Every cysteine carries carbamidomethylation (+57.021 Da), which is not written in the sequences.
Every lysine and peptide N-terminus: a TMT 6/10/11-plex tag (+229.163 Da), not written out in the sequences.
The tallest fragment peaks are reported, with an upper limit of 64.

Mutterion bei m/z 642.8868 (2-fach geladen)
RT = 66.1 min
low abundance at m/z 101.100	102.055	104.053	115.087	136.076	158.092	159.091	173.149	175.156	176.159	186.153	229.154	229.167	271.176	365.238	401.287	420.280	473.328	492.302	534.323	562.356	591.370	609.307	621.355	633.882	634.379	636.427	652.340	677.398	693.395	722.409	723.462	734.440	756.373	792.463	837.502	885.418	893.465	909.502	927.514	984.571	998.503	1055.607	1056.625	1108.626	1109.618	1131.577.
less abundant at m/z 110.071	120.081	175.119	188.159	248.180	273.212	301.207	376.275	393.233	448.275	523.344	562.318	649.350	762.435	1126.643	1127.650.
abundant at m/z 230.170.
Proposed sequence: AFNSLFK
Certainty: near certain
Modifications: only the fixed ones | Molecular formula: C56[13C]8H99N11[15N]2O14 | Calculated mass: 1283.7644 Da | Precursor error: -4.1 ppm | Bond coverage: 6 of 6 | Protein: Isovaleryl-CoA dehydrogenase, mitochondrial (IVD, A0A669CVG8) | Residues: 411-417 | Organism: Oreochromis niloticus | Observed mass: 1283.759 Da
Ions assigned: 120.08 is imm(F) | 230.17 is cleaved tag | 273.21 is a1 | 301.21 is b1 | 376.28 is y1 | 420.28 is a2 | 448.28 is b2 | 523.34 is y2 | 534.32 is a3 | 562.32 is b3 | 621.36 is a4 | 633.88 is precursor-H2O++ | 634.38 is precursor-NH3++ | 636.43 is y3 | 649.35 is b4 | 723.46 is y4 | 734.44 is a5 | 762.44 is b5 | 837.50 is y5 | 909.50 is b6 | 984.57 is y6

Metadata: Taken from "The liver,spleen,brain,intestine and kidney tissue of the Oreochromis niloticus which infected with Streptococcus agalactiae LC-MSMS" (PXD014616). Species: Oreochromis niloticus niloticus. Digestion enzyme: trypsin. Peptides were fragmented with HCD and the spectra were recorded on Q Exactive.